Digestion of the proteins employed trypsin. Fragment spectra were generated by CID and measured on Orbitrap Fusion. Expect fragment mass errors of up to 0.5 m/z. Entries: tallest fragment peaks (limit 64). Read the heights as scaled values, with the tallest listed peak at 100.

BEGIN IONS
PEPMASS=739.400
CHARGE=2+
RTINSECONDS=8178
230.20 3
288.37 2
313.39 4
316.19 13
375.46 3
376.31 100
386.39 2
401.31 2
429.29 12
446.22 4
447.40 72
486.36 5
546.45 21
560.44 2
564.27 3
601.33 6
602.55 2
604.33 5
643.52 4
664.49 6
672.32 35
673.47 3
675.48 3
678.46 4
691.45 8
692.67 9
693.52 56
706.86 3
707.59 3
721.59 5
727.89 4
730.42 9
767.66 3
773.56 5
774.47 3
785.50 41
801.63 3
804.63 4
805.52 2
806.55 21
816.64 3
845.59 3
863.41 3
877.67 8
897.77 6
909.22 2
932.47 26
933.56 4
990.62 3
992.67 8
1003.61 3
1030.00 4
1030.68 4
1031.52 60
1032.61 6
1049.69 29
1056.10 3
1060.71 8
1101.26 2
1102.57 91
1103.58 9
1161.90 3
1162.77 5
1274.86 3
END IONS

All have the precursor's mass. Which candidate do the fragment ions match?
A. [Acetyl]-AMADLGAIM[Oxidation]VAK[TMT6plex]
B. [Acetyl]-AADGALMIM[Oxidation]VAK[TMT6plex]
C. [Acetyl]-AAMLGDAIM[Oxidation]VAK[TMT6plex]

C, that is, [Acetyl]-AAMLGDAIM[Oxidation]VAK[TMT6plex]. Match counts for b and y ions: 14 for A, 10 for B and 18 for C.

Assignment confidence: confident, 99%
Fragment annotation: 376.31 = y1; 447.40 = y2; 546.45 = y3; 693.52 = y4; 806.55 = y5; 877.67 = y6; 992.67 = y7; 1049.69 = y8; 1162.77 = y9; 316.19 = b3; 429.29 = b4; 486.36 = b5; 601.33 = b6; 672.32 = b7; 785.50 = b8; 932.47 = b9; 1031.52 = b10; 1102.57 = b11; 675.48 = y4-H2O; 401.31 = a4; 730.42 = parent-H2O++; 673.47 = b7 iso1; 933.56 = b9 iso1; 1103.58 = b11 iso1